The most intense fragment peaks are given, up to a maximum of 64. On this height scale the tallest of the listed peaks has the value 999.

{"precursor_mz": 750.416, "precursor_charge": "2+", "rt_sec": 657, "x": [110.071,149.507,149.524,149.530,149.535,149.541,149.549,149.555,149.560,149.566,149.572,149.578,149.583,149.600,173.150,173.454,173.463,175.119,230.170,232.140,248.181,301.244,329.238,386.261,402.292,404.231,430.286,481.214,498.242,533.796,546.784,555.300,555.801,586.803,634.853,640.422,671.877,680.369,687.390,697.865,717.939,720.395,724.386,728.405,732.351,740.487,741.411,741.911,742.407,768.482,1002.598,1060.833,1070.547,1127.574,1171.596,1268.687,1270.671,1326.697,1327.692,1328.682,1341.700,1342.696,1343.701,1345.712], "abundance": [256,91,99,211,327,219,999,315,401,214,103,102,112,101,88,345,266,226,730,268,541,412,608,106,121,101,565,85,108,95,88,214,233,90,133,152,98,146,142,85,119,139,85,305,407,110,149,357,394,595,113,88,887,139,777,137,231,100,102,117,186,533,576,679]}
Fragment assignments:
* 110.071 = H immonium
* 175.119 = y1
* 230.170 = whole tag
* 232.140 = y2
* 301.244 = a1
* 329.238 = b1
* 402.292 = a2
* 430.286 = b2
* 481.214 = y4-NH3
* 498.242 = y4
* 634.853 = b9^2+
* 640.422 = b4
* 732.351 = y6
* 740.487 = a5
* 741.411 = p-H2O^2+
* 768.482 = b5
* 1002.598 = b7
* 1070.547 = y9
* 1171.596 = y10
* 1268.687 = b9
Potential peptides: {"[+229.1629]-VTPLQPHHEGR": "firm, 99%"}
Modifications: a TMT 6/10/11-plex tag on the N-terminus | Theoretical neutral mass: 1498.8207 Da | Share of listed intensity explained: 40% | From protein: Protein SPMIP7 (SPMIP7, A4D263) | Species: Homo sapiens

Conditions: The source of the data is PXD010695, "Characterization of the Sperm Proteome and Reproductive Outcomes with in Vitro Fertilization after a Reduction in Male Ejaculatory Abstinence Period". Source species: Homo sapiens. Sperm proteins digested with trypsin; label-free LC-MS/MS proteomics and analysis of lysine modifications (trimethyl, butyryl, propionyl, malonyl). Sample conditions: material: sperm from semen; clinical group: normal. The proteins had been digested by trypsin. Instrument and fragmentation method: Orbitrap Fusion, HCD.